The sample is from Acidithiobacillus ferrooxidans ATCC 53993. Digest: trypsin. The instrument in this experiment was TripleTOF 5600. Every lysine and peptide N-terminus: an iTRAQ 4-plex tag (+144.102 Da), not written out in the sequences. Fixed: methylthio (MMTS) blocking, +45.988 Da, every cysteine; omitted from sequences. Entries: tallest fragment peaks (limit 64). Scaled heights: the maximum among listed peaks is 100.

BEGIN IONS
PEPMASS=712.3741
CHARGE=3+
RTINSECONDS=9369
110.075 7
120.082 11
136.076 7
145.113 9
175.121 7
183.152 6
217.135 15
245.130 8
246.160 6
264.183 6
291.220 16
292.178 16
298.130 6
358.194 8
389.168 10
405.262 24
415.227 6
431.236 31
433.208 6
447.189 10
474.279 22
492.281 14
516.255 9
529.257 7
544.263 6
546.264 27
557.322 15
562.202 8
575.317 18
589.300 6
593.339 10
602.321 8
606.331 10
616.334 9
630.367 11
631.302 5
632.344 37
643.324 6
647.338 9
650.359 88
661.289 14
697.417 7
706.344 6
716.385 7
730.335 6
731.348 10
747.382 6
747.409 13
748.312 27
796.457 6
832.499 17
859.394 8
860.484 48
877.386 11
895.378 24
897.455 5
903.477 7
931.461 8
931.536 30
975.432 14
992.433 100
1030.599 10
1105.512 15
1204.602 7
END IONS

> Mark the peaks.
y1 +R = 175.121, y4 +AQG = 431.236, y5 +D = 546.264, y6 +D = 661.289, y7 +S = 748.312, y8 +F = 895.378, y9 +P = 992.433, y10 +L = 1105.512, y11 +V = 1204.602, b1 +F = 292.178, b2 +L = 405.262, b4 +ST = 593.339, b5 +G = 650.359, b6 +P = 747.409, b7 +L = 860.484, b8 +A = 931.536, b9 +V = 1030.599, y8-H2O = 877.386, y9-NH3 = 975.432, y10-H2O^2 = 544.263, b3-H2O = 474.279, b5-H2O = 632.344, a1 = 264.183, a7 = 832.499, int(PFSD) = 447.189, imm(F) = 120.082

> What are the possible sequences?
FLSTGPLAVLPFSDDAQGR [0.99]

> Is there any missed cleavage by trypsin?
Zero missed sites.